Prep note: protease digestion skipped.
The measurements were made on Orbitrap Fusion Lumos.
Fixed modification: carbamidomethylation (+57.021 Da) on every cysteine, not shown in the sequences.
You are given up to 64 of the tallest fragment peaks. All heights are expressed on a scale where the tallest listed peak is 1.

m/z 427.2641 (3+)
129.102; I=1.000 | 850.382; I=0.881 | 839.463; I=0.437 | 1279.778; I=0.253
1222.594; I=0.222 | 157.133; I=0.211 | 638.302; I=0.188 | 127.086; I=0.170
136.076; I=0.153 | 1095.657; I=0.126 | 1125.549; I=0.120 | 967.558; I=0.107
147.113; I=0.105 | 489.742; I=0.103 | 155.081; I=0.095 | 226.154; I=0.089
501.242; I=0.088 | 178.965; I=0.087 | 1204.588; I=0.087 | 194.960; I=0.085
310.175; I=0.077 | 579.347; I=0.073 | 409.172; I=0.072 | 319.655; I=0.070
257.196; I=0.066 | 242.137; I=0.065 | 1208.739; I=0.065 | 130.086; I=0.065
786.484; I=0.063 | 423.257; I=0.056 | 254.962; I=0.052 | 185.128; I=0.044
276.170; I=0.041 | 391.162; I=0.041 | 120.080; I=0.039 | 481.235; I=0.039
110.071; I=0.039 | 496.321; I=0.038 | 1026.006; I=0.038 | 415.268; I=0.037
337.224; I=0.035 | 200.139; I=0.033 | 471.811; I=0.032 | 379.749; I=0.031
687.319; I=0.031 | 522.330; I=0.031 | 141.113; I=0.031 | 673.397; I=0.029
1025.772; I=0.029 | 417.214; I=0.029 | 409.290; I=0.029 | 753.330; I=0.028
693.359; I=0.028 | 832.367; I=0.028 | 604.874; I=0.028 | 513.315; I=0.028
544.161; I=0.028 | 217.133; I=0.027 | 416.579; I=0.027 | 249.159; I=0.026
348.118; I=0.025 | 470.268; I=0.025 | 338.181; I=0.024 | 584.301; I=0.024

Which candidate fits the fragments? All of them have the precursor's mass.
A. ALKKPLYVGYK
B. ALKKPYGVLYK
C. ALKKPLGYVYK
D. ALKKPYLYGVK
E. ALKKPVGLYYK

Result: B, ALKKPYGVLYK. Tally of matched b and y ions: 8 for A, 11 for B, 8 for C, 8 for D and 8 for E.

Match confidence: secure, 99%
Labelled peaks:
147.113 y1
310.175 y2
423.257 y3
522.330 y4
579.347 y5
839.463 y7
967.558 y8
1095.657 y9
1208.739 y10
604.874 y10^2+
185.128 b2
129.102 y1-H2O
130.086 y1-NH3
157.133 a2
1279.778 precursor
417.214 int(PYGV)
693.359 int(PYGVLY)
136.076 immonium Y
Another precursor seems to contribute: GPFKPDHYRY, charge 3, m/z 427.21; its peaks: b2 155.081, y2 338.181, y3 501.242, y4 638.302, y5 753.330, y6 850.382, y8 1125.549, y9 1222.594